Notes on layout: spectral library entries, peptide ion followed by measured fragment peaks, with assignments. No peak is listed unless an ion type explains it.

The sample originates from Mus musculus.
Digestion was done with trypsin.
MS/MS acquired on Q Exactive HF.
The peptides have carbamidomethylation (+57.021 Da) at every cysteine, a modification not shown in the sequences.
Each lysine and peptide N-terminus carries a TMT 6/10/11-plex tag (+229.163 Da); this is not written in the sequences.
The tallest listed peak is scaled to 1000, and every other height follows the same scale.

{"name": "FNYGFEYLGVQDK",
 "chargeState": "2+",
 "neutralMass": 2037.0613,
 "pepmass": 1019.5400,
 "m_z": [120.08, 136.08, 230.17, 349.24, 376.28, 377.24, 463.29, 491.28, 619.36, 626.35, 654.35, 711.37, 775.45, 830.44, 858.44, 888.54, 959.48, 987.48, 1122.55, 1150.54],
 "rel": [67, 42, 1000, 104, 415, 161, 61, 171, 93, 122, 83, 113, 107, 78, 75, 44, 48, 164, 42, 75],
 "annotation": ["immonium F", "immonium Y", "cleaved tag", "a1", "y1", "b1", "a2", "b2", "y3", "a3", "b3", "b4", "y5", "a5", "b5", "y6", "a6", "b6", "a7", "b7"]}
Conf.: 99%

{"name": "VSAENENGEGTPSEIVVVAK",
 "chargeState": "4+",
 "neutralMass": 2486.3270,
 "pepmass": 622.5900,
 "m_z": [102.06, 167.08, 185.09, 230.17, 296.12, 314.13, 329.24, 376.28, 416.27, 427.22, 447.31, 459.31, 487.31, 546.38, 588.35, 616.35, 645.45, 730.40, 744.52, 859.44, 1300.59, 1317.61],
 "rel": [266, 329, 138, 421, 245, 276, 139, 655, 160, 153, 1000, 237, 293, 666, 98, 432, 396, 336, 106, 203, 88, 82],
 "annotation": ["immonium E", "int. PS-H2O", "int. PS", "cleaved tag", "int. PSE-H2O", "int. PSE", "b1", "y1", "b2", "int. PSEI", "y2", "a3", "b3", "y3", "a4", "b4", "y4", "b5", "y5", "b6", "b11-NH3", "b11"]}
Conf.: 99%

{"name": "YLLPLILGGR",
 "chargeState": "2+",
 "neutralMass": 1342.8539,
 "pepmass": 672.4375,
 "m_z": [112.09, 136.08, 158.09, 175.12, 230.17, 272.14, 324.23, 365.24, 385.22, 393.23, 437.31, 478.32, 506.32, 619.40, 725.47, 829.54, 838.56, 951.64],
 "rel": [83, 106, 110, 181, 1000, 84, 213, 146, 63, 385, 90, 84, 306, 475, 255, 200, 105, 110],
 "annotation": ["immonium R-NH3", "immonium Y", "y1-NH3", "y1", "cleaved tag", "y3-NH3", "int. LLP", "a1", "y4-NH3", "b1", "int. LLPL", "a2", "b2", "b3", "y7", "b5", "y8", "y9"]}
Conf.: 99%

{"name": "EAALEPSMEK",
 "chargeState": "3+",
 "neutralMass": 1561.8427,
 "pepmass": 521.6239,
 "m_z": [102.06, 104.05, 143.08, 157.10, 167.08, 185.09, 230.17, 331.22, 359.21, 376.28, 402.26, 430.25, 473.29, 487.31, 501.29, 505.32, 586.38, 614.37, 636.36, 705.38, 723.39, 743.42, 820.45],
 "rel": [190, 87, 35, 152, 82, 116, 503, 76, 206, 493, 91, 443, 171, 68, 1000, 355, 111, 439, 239, 38, 313, 274, 102],
 "annotation": ["immonium E", "immonium M", "int. AA", "int. PS-CO", "int. PS-H2O", "int. PS", "cleaved tag", "a1", "b1", "y1", "a2", "b2", "a3", "y2-H2O", "b3", "y2", "a4", "b4", "y3", "y4-H2O", "y4", "b5", "y5"]}
Conf.: 99%

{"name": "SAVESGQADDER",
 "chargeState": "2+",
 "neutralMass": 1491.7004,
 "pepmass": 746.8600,
 "m_z": [101.07, 112.09, 158.09, 175.12, 230.17, 273.12, 286.15, 287.14, 304.16, 317.20, 360.24, 388.24, 419.19, 459.31, 487.31, 588.36, 616.35, 703.38, 760.41, 790.34, 860.47, 877.37, 888.46, 1006.41, 1074.53, 1105.48, 1176.51, 1189.56],
 "rel": [40, 62, 87, 466, 329, 53, 55, 75, 1000, 203, 116, 295, 245, 82, 219, 61, 275, 99, 98, 40, 46, 149, 97, 61, 67, 47, 51, 89],
 "annotation": ["immonium Q", "immonium R-NH3", "y1-NH3", "y1", "cleaved tag", "int. SGQ", "y2-H2O", "y2-NH3", "y2", "b1", "a2", "b2", "y3", "a3", "b3", "a4", "b4", "b5", "b6", "y7", "a7", "y8", "b7", "y9", "b9", "y10", "y11", "b10"]}
Conf.: 99%